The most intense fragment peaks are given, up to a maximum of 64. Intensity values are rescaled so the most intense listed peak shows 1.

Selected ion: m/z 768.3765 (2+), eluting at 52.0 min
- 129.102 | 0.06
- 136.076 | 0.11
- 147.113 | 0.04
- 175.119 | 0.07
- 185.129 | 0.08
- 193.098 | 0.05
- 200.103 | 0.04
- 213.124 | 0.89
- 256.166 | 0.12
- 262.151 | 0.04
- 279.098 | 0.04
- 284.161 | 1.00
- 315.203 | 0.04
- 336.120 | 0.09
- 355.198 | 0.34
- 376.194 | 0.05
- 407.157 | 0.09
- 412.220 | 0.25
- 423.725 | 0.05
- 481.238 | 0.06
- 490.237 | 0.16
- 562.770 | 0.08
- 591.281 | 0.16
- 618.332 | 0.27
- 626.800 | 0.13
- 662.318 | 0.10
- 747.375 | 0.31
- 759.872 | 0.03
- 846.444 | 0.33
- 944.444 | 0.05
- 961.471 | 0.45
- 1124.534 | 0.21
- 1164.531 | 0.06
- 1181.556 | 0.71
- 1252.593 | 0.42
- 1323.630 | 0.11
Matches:
#1 (+42.01)-LAGAGYDVEKNNSR (prob. 75%)
Measured neutral mass: 1534.738 Da
Explained peaks:
- 129.102 | 0.06 (unassigned)
- 136.076 | 0.11 (imm(Y))
- 147.113 | 0.04 (unassigned)
- 175.119 | 0.07 (y1)
- 185.129 | 0.08 (unassigned)
- 193.098 | 0.05 (unassigned)
- 200.103 | 0.04 (AGA internal)
- 213.124 | 0.89 (unassigned)
- 256.166 | 0.12 (a3)
- 262.151 | 0.04 (y2)
- 279.098 | 0.04 (YD internal)
- 284.161 | 1.00 (b3)
- 315.203 | 0.04 (unassigned)
- 336.120 | 0.09 (GYD internal)
- 355.198 | 0.34 (b4)
- 376.194 | 0.05 (y3)
- 407.157 | 0.09 (AGYD internal)
- 412.220 | 0.25 (b5)
- 423.725 | 0.05 (y7++)
- 481.238 | 0.06 (y8++)
- 490.237 | 0.16 (y4)
- 562.770 | 0.08 (y9++)
- 591.281 | 0.16 (y10++)
- 618.332 | 0.27 (y5)
- 626.800 | 0.13 (y11++)
- 662.318 | 0.10 (unassigned)
- 747.375 | 0.31 (y6)
- 759.872 | 0.03 (unassigned)
- 846.444 | 0.33 (y7)
- 944.444 | 0.05 (y8-NH3)
- 961.471 | 0.45 (y8)
- 1124.534 | 0.21 (y9)
- 1164.531 | 0.06 (y10-NH3)
- 1181.556 | 0.71 (y10)
- 1252.593 | 0.42 (y11)
- 1323.630 | 0.11 (unassigned)

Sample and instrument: organism=Homo sapiens. Conditions of this sample: clinical group: histologically normal; time: fetal; material: heart; extract: basic reversed-phase peptide fractionation; method: basic reversed-phase fractionation, LTQ Orbitrap Elite; fraction: 10. Precursor fragmentation: HCD.